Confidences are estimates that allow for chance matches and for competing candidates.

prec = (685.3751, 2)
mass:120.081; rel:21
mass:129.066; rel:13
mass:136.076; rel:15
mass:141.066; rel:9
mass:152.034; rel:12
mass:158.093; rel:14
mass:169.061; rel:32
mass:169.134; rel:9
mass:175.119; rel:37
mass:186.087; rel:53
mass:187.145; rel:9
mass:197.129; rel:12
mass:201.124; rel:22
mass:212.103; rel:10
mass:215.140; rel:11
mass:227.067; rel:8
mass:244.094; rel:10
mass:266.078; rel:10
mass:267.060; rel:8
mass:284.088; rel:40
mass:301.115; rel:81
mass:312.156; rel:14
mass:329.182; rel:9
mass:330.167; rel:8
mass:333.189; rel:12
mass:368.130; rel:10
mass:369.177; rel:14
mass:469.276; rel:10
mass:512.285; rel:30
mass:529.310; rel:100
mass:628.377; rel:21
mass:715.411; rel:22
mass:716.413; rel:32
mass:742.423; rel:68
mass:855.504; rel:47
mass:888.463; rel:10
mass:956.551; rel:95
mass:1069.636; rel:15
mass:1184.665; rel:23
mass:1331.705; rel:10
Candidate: GQDITINVPVGTR (confidence 0.99)
Modified residues: none
Theoretical neutral mass: 1368.7361 Da
Share of listed intensity explained: 76%
Bonds covered: 9 of 12
Precursor neutral mass: 1368.736 Da
Order taken from the database: G1-Q2, P9-V10, G11-T12
Peak assignments: a2 at 158.093; b2-NH3 at 169.061; VP-CO internal at 169.134; y1 at 175.119; b2 at 186.087; IT-CO internal at 187.145; VP internal at 197.129; IT internal at 215.140; QD internal at 244.094; b3-NH3 at 284.088; b3 at 301.115; DIT-H2O internal at 312.156; TIN internal at 329.182; DIT internal at 330.167; y3 at 333.189; y5-NH3 at 512.285; y5 at 529.310; y6 at 628.377; y7 at 742.423; y8 at 855.504; y9 at 956.551; y10 at 1069.636; y11 at 1184.665

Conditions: The study's record names Candida albicans and Proteus mirabilis HI4320. Experimental condition: strain: HI4320; medium: KBM cell culture medium; treatment: none (unconditioned medium); time: 5 h. Protease for the digest: trypsin. Measured on Q Exactive HF.